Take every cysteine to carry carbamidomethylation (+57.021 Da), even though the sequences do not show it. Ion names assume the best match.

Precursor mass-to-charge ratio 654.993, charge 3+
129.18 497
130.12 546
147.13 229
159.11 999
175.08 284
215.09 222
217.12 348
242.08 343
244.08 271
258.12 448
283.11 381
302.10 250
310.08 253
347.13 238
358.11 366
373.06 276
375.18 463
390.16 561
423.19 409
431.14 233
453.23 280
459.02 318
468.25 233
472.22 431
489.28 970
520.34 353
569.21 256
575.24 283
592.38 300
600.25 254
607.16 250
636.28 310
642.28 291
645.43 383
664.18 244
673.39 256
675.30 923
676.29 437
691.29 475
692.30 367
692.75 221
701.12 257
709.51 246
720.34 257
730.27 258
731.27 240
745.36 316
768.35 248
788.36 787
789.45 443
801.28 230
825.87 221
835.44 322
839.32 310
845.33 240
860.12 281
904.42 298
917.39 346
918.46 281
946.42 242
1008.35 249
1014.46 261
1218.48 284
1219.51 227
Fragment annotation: 147.13 y1 +K; 390.16 y3 +NE; 489.28 y4 +V; 675.30 y5 +W; 788.36 y6 +L; 917.39 y7 +E; 459.02 y7^2; 1218.48 y9 +DW; 730.27 y11^2 +LK; 375.18 b3 +M[Oxidation]NL; 745.36 b6 +ELK; 431.14 b7^2 +D; 244.08 b2-H2O; 358.11 b3-NH3; 347.13 a3; 373.06 y3-NH3 or b6^2; 159.11 Imm-W; 676.29 y5 isotope; 789.45 y6 isotope; 1219.51 y9 isotope
Candidate: M[Oxidation]NLELKDWELWVNEK
Match confidence: confident
Mods: oxidation on M1; Theoretical neutral mass: 1961.9557 Da; Species: Trichodesmium erythraeum; Neutral mass: 1961.957 Da; Stretches of unproven order: M1-L3, L5-K6, N13-E14

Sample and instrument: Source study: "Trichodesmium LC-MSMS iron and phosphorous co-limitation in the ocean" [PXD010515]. Sample source (organism): Trichodesmium erythraeum IMS101. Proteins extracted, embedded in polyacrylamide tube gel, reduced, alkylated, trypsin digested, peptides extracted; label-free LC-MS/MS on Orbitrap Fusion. Experimental condition: strain: IMS101. The digesting enzyme was trypsin. Acquired on Orbitrap Fusion. MS2 resolution: low (0.5 m/z tolerance).